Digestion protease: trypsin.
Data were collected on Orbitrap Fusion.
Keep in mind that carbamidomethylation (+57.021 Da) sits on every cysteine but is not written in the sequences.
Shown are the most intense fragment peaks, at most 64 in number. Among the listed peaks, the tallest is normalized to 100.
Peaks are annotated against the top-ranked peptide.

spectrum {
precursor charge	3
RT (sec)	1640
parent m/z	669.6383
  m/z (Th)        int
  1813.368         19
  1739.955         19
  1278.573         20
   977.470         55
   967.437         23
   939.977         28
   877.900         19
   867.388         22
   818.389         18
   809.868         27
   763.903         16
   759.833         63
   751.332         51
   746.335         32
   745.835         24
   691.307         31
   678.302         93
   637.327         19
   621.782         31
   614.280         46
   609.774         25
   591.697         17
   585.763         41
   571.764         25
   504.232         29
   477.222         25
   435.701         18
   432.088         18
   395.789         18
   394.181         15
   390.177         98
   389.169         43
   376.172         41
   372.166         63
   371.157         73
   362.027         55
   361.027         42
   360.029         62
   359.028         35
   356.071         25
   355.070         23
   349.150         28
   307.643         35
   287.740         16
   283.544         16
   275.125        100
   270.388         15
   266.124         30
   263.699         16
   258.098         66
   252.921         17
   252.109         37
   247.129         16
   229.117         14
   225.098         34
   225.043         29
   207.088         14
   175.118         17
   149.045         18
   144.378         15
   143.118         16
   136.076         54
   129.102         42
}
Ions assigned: imm. Y (136.076) | internal-HS-H2O (207.088) | internal-HS (225.098) | a2 (247.129) | internal-HN (252.109) | internal-QH (266.124) | b2 (275.125) | b5++ (307.643) | internal-YAN (349.150) | b3-H2O (371.157) | y3-H2O (372.166) | b6++ (376.172) | b3 (389.169) | y3 (390.177) | internal-QHQ (394.181) | internal-HNPQ (477.222) | b8++ (504.232) | b9++ (585.763) | b5 (614.280) | b11++ (678.302) | b6 (751.332) | b12++ (759.833) | y13++ (809.868) | b14++ (877.900)
Matches:
1) HHNPQHQQYANYVHSF 0.99
Modifications: none | Molecular formula: C90H119N29O25 | Calculated monoisotopic mass: 2005.8932 Da | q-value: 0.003 | Observed mass: 2005.893 Da | Cleavage: one end was not made by the enzyme